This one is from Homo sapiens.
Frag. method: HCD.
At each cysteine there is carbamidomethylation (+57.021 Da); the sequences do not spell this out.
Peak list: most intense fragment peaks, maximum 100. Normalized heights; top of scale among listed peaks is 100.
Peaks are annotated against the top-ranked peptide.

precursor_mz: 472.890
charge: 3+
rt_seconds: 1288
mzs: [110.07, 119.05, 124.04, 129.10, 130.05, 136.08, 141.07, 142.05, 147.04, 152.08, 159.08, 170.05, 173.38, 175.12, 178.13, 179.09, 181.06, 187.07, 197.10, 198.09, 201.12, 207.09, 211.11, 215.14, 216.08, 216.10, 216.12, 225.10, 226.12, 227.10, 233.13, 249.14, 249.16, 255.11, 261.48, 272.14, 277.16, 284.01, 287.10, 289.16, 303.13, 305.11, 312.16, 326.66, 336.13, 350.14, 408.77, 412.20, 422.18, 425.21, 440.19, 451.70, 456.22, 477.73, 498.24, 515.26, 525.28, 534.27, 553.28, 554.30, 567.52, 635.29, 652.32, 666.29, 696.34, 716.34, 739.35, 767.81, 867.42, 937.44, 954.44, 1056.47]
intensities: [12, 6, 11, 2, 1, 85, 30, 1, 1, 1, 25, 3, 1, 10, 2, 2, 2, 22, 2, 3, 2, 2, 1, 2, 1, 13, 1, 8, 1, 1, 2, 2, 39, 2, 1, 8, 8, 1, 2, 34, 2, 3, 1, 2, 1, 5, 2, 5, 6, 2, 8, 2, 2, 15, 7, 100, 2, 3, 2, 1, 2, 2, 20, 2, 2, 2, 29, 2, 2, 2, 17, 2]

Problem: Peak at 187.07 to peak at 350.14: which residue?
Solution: Spacing 163.07 -> tyrosine (Y), residue mass 163.06.

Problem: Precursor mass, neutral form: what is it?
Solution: With 1.00728 as the proton mass, (m/z − 1.00728) × 3 = 1415.648 Da.

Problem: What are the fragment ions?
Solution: 175.12: y1 +R, 289.16: y2 +N, 515.26: y4 +PE, 652.32: y5 +H, 326.66: y5^2, 739.35: y6 +S, 867.42: y7 +Q, 954.44: y8 +S, 477.73: y8^2, 534.27: y9^2 +L, 187.07: b2 +GE, 350.14: b3 +Y, 451.70: b8^2, 272.14: y2-NH3, 498.24: y4-NH3, 635.29: y5-NH3, 425.21: y7-H2O^2, 159.08: a2, 197.10: internal SH-CO, 198.09: internal SQ-H2O, 201.12: internal LS, 207.09: internal SH-H2O, 216.10: internal SQ, 225.10: internal SH, 227.10: internal PE, 249.16: internal YL-CO, 277.16: internal YL, 303.13: internal SQS, 440.19: internal SQSH, 110.07: immonium H, 136.08: immonium Y

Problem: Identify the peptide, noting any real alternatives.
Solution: GEYLSQSHPENR
P(correct): 99%
Lower-ranked matches: none found

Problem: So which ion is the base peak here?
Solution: That's y4 at m/z 515.26, in other words the last 4 residues (PENR), charge 1+.

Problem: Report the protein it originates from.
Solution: NMDA receptor synaptonuclear signaling and neuronal migration factor (NSMF, Q6X4W1), residues 30 to 41.